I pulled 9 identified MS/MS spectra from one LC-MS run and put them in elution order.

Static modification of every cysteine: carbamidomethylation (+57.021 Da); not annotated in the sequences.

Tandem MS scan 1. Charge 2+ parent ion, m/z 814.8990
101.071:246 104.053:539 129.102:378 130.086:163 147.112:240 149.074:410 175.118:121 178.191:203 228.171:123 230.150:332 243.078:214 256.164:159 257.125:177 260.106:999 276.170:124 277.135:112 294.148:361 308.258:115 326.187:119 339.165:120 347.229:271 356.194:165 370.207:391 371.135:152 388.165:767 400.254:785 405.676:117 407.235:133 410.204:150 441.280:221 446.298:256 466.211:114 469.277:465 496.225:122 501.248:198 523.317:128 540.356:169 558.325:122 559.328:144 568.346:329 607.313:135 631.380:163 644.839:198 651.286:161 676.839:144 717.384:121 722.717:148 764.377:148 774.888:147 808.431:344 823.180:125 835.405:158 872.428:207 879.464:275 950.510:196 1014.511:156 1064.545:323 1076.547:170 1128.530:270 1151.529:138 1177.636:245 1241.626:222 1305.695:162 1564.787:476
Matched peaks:
147.11 → y1 +K
294.15 → y2 +M(+15.99)
407.24 → y3 +L
607.31 → y5 +EA
872.43 → y7 +HQ
1014.51 → y9 +AA
1128.53 → y10 +N
1241.63 → y11 +L
260.11 → b2 +MQ
388.17 → b3 +Q
501.25 → b4 +L
1151.53 → b10
129.10 → y1-18
130.09 → y1-17
230.15 → y2-64
808.43 → y7-64
879.46 → y8-64
950.51 → y9-64
1064.55 → y10-64
1177.64 → y11-64
1305.70 → y12-64
676.84 → y12-17^2
243.08 → b2-17
371.14 → b3-17
257.13 → internal NAA
356.19 → internal QLN
370.21 → internal QQL
101.07 → imm. Q
104.05 → imm. M
Assignment: MQQLNAAHQEALM(+15.99)K
Match confidence: very strong, 99%
Modified residues: oxidation on M13 | Chemical formula: C67H113N21O22S2 | Bond coverage: 10 of 13

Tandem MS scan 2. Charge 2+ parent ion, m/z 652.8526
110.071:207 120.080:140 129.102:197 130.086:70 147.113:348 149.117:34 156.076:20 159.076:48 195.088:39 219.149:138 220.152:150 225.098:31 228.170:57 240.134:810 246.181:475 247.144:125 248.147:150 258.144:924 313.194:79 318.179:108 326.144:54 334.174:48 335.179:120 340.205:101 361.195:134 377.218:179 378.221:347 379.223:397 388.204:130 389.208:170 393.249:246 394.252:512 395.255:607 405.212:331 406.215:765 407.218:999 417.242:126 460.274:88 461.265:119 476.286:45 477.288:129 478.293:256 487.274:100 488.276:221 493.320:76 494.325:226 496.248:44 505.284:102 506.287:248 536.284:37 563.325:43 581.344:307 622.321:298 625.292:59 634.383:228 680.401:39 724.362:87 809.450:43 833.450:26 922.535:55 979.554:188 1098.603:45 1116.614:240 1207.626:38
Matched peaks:
147.11 → y1 +K
581.34 → y5
680.40 → y6 +V
809.45 → y7 +E
922.54 → y8 +L
979.55 → y9 +G
1116.61 → y10 +H
326.14 → b3 +STH
496.25 → b5 +GL
625.29 → b6 +E
724.36 → b7 +V
129.10 → y1-18
130.09 → y1-17
563.33 → y5-18
1098.60 → y10-18
110.07 → imm. H
Assignment: STHGLEVPLSHK
Match confidence: strong, 90%
Modified residues: none | Chemical formula: C57H93N17O18 | Bond coverage: 7 of 11

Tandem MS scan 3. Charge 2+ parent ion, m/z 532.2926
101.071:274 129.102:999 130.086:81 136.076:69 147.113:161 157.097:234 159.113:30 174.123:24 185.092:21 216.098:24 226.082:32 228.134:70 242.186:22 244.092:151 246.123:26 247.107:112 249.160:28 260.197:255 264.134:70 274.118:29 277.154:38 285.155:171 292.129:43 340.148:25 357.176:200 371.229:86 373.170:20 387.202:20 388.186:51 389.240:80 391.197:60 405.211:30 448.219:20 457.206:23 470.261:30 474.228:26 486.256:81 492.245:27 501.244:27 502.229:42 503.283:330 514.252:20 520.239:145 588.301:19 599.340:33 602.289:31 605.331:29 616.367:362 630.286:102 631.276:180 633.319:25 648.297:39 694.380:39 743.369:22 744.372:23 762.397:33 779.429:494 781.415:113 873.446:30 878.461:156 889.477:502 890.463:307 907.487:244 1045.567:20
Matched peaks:
147.11 → y1 +K
260.20 → y2 +I
389.24 → y3 +E
503.28 → y4 +N
616.37 → y5 +L
779.43 → y6 +Y
907.49 → y7 +Q
157.10 → b2 +GV
285.16 → b3 +Q
448.22 → b4 +Y
130.09 → y1-17
242.19 → y2-18
371.23 → y3-18
486.26 → y4-17
599.34 → y5-17
762.40 → y6-17
889.48 → y7-18
890.46 → y7-17
129.10 → a2
216.10 → internal NE-28
226.08 → internal NE-18
228.13 → internal VQ
244.09 → internal NE
249.16 → internal YL-28
264.13 → internal QY-28
277.15 → internal YL
292.13 → internal QY
357.18 → internal LNE
391.20 → internal VQY
405.21 → internal QYL
470.26 → internal LNEI
520.24 → internal YLNE
101.07 → imm. Q
136.08 → imm. Y
Assignment: GVQYLNEIK
Match confidence: very strong, 99%
Modified residues: none | Chemical formula: C48H78N12O15 | Bond coverage: 7 of 8

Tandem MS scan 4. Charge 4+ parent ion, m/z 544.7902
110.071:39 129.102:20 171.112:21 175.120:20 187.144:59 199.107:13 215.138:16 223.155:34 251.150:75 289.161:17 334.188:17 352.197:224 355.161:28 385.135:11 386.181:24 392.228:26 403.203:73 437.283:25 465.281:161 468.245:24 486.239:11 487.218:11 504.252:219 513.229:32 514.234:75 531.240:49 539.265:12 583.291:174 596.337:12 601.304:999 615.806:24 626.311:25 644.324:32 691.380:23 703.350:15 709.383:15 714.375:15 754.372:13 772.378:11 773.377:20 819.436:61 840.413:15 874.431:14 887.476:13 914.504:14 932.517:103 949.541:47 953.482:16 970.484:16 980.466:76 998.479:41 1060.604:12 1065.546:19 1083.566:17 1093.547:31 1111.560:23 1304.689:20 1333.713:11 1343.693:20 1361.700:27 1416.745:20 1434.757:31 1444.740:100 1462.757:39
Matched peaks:
175.12 → y1 +R
289.16 → y2 +N
403.20 → y3 +N
504.25 → y4 +T
601.30 → y5 +P
714.38 → y6 +L
215.14 → b2 +TI
352.20 → b3 +H
465.28 → b4 +L
691.38 → b6 +PE
819.44 → b7 +Q
932.52 → b8 +L
1060.60 → b9 +K
1304.69 → b11 +ED
1361.70 → b12 +G
1462.76 → b13 +T
887.48 → b16^2 +LPT
386.18 → y3-17
486.24 → y4-18
487.22 → y4-17
583.29 → y5-18
334.19 → b3-18
914.50 → b8-18
644.32 → b11-17^2
1343.69 → b12-18
1444.74 → b13-18
187.14 → a2
437.28 → a4
1333.71 → a12
1434.76 → a13
171.11 → internal PT-28
199.11 → internal PT
223.16 → internal IH-28
251.15 → internal IH
355.16 → internal PEQ
468.25 → internal LPEQ
596.34 → internal PEQLK
110.07 → imm. H
Assignment: TIHLPEQLKEDGTLPTNNR
Match confidence: very strong, 99%
Modified residues: none | Chemical formula: C93H154N28O32 | Bond coverage: 15 of 18

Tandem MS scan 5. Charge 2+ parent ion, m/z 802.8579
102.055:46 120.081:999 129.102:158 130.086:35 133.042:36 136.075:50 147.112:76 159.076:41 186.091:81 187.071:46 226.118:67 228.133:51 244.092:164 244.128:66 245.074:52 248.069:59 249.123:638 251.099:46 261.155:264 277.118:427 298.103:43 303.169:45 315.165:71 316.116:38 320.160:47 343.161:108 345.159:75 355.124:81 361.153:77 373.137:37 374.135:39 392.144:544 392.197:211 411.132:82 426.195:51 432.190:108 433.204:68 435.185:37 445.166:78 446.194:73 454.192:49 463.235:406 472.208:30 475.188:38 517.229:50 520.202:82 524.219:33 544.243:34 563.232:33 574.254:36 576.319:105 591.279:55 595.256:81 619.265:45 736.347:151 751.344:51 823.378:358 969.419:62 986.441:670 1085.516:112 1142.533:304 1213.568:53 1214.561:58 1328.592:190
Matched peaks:
147.11 → y1 +K
261.16 → y2 +N
392.20 → y3 +M
463.24 → y4 +A
576.32 → y5 +I
736.35 → y6 +C
823.38 → y7 +S
986.44 → y8 +Y
1085.52 → y9 +V
1142.53 → y10 +G
1213.57 → y11 +A
1328.59 → y12 +D
277.12 → b2 +FE
392.14 → b3 +D
520.20 → b5 +AG
619.27 → b6 +V
129.10 → y1-18
130.09 → y1-17
244.13 → y2-17
969.42 → y8-17
374.14 → b3-18
445.17 → b4-18
249.12 → a2
591.28 → a6
159.08 → internal DA-28
187.07 → internal DA
228.13 → internal AGV
244.09 → internal DAG
245.07 → internal ED
248.07 → internal SC
320.16 → internal GVY
343.16 → internal DAGV
345.16 → internal CIA
361.15 → internal SCI
373.14 → internal EDAG
411.13 → internal YSC
432.19 → internal SCIA
524.22 → internal YSCI
102.06 → imm. E
120.08 → imm. F
133.04 → imm. C(cam)
136.08 → imm. Y
1214.56 → y11 13C
Assignment: FEDAGVYSCIAMNK
Match confidence: very strong, 99%
Modified residues: only the fixed ones | Chemical formula: C69H105N17O23S2 | Bond coverage: 12 of 13

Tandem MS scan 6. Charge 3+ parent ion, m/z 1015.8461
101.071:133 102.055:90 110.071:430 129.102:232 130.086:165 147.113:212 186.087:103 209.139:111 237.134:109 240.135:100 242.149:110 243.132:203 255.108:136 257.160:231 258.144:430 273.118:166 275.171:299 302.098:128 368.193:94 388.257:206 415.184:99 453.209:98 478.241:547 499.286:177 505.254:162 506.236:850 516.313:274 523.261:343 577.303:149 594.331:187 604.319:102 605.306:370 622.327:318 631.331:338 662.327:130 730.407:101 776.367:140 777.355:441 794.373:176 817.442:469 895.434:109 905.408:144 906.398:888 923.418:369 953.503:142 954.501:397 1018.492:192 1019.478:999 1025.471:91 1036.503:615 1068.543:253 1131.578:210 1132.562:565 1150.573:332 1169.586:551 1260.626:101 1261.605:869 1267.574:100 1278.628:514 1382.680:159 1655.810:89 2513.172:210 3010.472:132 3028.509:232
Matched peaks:
147.11 → y1 +K
275.17 → y2 +Q
388.26 → y3 +L
516.31 → y4 +Q
631.33 → y5 +D
730.41 → y6 +V
817.44 → y7 +S
954.50 → y8 +H
1068.54 → y9 +N
1169.59 → y10 +T
1382.68 → y12 +NV
186.09 → b2 +QG
273.12 → b3 +S
523.26 → b5 +LH
622.33 → b6 +V
794.37 → b8 +GD
923.42 → b9 +E
1036.50 → b10 +I
1278.63 → b12 +LE
129.10 → y1-18
130.09 → y1-17
257.16 → y2-18
258.14 → y2-17
499.29 → y4-17
255.11 → b3-18
368.19 → b4-18
505.25 → b5-18
506.24 → b5-17
604.32 → b6-18
605.31 → b6-17
662.33 → b7-17
776.37 → b8-18
777.36 → b8-17
905.41 → b9-18
906.40 → b9-17
453.21 → b9-18^2
1018.49 → b10-18
1019.48 → b10-17
1131.58 → b11-18
1132.56 → b11-17
1260.63 → b12-18
1261.61 → b12-17
2513.17 → b24-17
101.07 → a1
594.33 → a6
209.14 → internal HV-28
237.13 → internal HV
242.15 → internal QL
243.13 → internal EI
302.10 → internal GDE
415.18 → internal GDEI
102.06 → imm. E
110.07 → imm. H
Assignment: QGSLHVGDEILEINGTNVTNHSVDQLQK
Match confidence: very strong, 99%
Modified residues: none | Chemical formula: C128H209N39O47 | Bond coverage: 19 of 27

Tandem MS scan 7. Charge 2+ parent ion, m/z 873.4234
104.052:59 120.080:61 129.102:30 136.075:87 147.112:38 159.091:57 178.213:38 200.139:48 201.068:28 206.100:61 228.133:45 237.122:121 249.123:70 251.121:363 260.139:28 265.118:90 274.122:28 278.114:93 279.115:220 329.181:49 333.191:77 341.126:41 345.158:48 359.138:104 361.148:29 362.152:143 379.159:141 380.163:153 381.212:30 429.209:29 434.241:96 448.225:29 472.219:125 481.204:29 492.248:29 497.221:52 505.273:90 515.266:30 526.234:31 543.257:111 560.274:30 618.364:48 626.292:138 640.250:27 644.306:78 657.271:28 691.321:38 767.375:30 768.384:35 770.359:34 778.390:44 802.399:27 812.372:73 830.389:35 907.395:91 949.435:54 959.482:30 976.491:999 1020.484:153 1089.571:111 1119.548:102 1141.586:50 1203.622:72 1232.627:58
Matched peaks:
147.11 → y1 +K
333.19 → y2 +W
434.24 → y3 +T
505.27 → y4 +A
618.36 → y5 +L
778.39 → y6 +C
976.49 → y8 +PT
1089.57 → y9 +I
1203.62 → y10 +N
279.12 → b2 +MF
380.16 → b3 +T
657.27 → b5 +YN
770.36 → b6 +I
129.10 → y1-18
959.48 → y8-17
362.15 → b3-18
640.25 → b5-17
251.12 → a2
200.14 → internal NI-28
228.13 → internal NI
237.12 → internal TY-28
249.12 → internal FT
265.12 → internal TY
274.12 → internal CL
278.11 → internal YN
341.13 → internal PTC-18
345.16 → internal CLA
359.14 → internal PTC
361.15 → internal TYN-18
379.16 → internal TYN
472.22 → internal IPTC
492.25 → internal TYNI
543.26 → internal PTCLA
644.31 → internal PTCLAT
104.05 → imm. M
120.08 → imm. F
136.08 → imm. Y
159.09 → imm. W
Assignment: MFTYNIPTCLATWK
Match confidence: very strong, 99%
Modified residues: only the fixed ones | Chemical formula: C81H120N18O21S2 | Bond coverage: 11 of 13

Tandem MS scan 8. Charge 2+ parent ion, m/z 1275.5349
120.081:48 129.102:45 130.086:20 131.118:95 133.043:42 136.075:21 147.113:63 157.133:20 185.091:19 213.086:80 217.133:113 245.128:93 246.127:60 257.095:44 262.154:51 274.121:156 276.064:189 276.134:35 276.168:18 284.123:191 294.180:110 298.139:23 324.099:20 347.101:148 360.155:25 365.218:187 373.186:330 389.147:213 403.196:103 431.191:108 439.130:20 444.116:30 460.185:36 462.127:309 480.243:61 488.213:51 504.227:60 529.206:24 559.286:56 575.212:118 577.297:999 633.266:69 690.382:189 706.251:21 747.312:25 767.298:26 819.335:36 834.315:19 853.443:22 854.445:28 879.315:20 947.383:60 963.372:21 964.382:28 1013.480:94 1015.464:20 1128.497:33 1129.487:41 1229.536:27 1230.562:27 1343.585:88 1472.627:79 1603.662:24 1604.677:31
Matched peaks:
147.11 → y1 +K
294.18 → y2 +F
365.22 → y3 +A
480.24 → y4 +D
577.30 → y5 +P
690.38 → y6 +L
853.44 → y7 +Y
1013.48 → y8 +C
1128.50 → y9 +D
1229.54 → y10 +T
1343.59 → y11 +N
1472.63 → y12 +E
1603.66 → y13 +M
274.12 → b2 +IC
389.15 → b3 +D
460.19 → b4 +A
575.21 → b5 +D
819.34 → b7 +PF
947.38 → b8 +Q
129.10 → y1-18
130.09 → y1-17
276.17 → y2-18
559.29 → y5-18
246.13 → a2
185.09 → internal DP-28
213.09 → internal DP
217.13 → internal PF-28
245.13 → internal PF
276.06 → internal CD
276.13 → internal FQ
284.12 → internal ADP
324.10 → internal CY
347.10 → internal CDA
360.16 → internal DPF
373.19 → internal PFQ
431.19 → internal ADPF
439.13 → internal DCY
462.13 → internal CDAD
488.21 → internal DPFQ
504.23 → internal PFQM
633.27 → internal PFQME
747.31 → internal PFQMEN
120.08 → imm. F
133.04 → imm. C(cam)
136.08 → imm. Y
1604.68 → y13 13C
Assignment: ICDADPFQMENTDCYLPDAFK
Match confidence: very strong, 99%
Modified residues: only the fixed ones | Chemical formula: C110H160N26O38S3 | Bond coverage: 18 of 20

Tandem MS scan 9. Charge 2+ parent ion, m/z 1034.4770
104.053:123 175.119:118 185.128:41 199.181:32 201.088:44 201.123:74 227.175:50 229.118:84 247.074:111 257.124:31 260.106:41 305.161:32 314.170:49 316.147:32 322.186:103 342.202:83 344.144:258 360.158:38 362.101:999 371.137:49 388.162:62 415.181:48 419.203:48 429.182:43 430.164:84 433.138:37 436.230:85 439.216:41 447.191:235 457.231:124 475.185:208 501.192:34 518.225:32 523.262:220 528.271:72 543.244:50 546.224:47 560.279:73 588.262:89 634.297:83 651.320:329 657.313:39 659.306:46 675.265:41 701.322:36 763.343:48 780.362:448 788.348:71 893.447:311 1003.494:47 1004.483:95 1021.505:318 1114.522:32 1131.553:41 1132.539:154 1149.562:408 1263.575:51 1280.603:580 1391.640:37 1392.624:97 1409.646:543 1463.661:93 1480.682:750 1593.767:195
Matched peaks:
175.12 → y1 +R
322.19 → y2 +F
436.23 → y3 +N
523.26 → y4 +S
651.32 → y5 +Q
780.36 → y6 +E
893.45 → y7 +I
1021.51 → y8 +Q
1149.56 → y9 +Q
1280.60 → y10 +M
1409.65 → y11 +E
1480.68 → y12 +A
1593.77 → y13 +L
247.07 → b2 +MD
362.10 → b3 +D
475.19 → b4 +L
659.31 → b6 +LA
788.35 → b7 +E
305.16 → y2-17
419.20 → y3-17
634.30 → y5-17
1003.49 → y8-18
1004.48 → y8-17
1131.55 → y9-18
1132.54 → y9-17
1263.58 → y10-17
1391.64 → y11-18
1392.62 → y11-17
1463.66 → y12-17
447.19 → a4
185.13 → internal LA
199.18 → internal LL-28
201.09 → internal AE
201.12 → internal DL-28
227.18 → internal LL
229.12 → internal DL
257.12 → internal QQ
260.11 → internal MQ
314.17 → internal LAE
342.20 → internal DLL
344.14 → internal DDL
388.16 → internal MQQ
457.23 → internal DDLL
104.05 → imm. M
Assignment: MDDLLAEMQQIEQSNFR
Match confidence: very strong, 99%
Modified residues: none | Chemical formula: C86H138N24O31S2 | Bond coverage: 15 of 16

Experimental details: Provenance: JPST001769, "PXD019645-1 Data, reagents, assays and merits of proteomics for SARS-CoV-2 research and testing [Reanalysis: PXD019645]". Digestion enzyme: trypsin. The mass spectrometer was Orbitrap Fusion Lumos.